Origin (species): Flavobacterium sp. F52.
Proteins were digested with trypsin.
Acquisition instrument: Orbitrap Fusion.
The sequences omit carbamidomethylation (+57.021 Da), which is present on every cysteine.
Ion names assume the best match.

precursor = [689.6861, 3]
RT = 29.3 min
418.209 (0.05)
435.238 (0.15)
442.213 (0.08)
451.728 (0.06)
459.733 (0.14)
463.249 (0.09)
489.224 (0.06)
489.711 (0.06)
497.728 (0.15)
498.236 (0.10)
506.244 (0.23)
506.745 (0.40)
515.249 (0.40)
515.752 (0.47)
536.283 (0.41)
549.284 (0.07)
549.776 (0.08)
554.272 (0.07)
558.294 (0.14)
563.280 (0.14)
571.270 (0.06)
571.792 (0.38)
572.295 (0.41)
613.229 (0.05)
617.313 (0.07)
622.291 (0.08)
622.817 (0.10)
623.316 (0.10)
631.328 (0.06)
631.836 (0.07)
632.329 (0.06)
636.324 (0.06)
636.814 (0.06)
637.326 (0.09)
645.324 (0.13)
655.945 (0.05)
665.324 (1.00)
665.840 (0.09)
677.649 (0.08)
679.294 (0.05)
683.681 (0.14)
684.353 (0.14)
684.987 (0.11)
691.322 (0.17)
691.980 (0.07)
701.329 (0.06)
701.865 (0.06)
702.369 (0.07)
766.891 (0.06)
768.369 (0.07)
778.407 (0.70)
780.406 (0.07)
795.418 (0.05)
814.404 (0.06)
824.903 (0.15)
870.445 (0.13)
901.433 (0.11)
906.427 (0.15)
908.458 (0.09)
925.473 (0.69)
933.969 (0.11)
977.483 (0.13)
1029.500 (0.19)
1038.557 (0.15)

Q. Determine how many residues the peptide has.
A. It has 17 residues.

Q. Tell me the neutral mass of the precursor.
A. 2066.036 Da, found by subtracting 1.00728 from the m/z and multiplying the difference by 3.

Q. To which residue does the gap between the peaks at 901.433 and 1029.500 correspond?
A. gap=128.067; residue=glutamine (Q); residue mass=128.059

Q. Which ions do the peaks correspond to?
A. 435.238 is y3 +PYR, 536.283 is y4 +T, 665.324 is y5 +E, 778.407 is y6 +I, 925.473 is y7 +F, 1038.557 is y8 +L, 933.969 is y15++, 977.483 is y16++ +S, 572.295 is b5, 814.404 is b7 +NQ, 901.433 is b8 +S, 1029.500 is b9 +Q, 515.249 is b9++, 571.792 is b10++ +L, 645.324 is b11++ +F, 701.865 is b12++ +I, 418.209 is y3-NH3, 908.458 is y7-NH3, 442.213 is b8-H2O++, 506.244 is b9-H2O++, 563.280 is b10-NH3++, 636.324 is b11-H2O++, 636.814 is b11-NH3++, 683.681 is prec-H2O+++, 515.752 is b9++ isotope, 702.369 is b12++ isotope

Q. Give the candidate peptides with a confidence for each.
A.
#1 LSQDKNQSQLFIETPYR, 0.99

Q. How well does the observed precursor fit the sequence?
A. m/z calculated: 689.6884. Resulting error: -3.3 ppm.

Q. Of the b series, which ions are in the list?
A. b5, b7, b8, b9, b10, b11 and b12.

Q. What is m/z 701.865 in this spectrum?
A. Peak m/z 701.865 -> b12++: the first 12 residues (LSQDKNQSQLFI), charge 2+.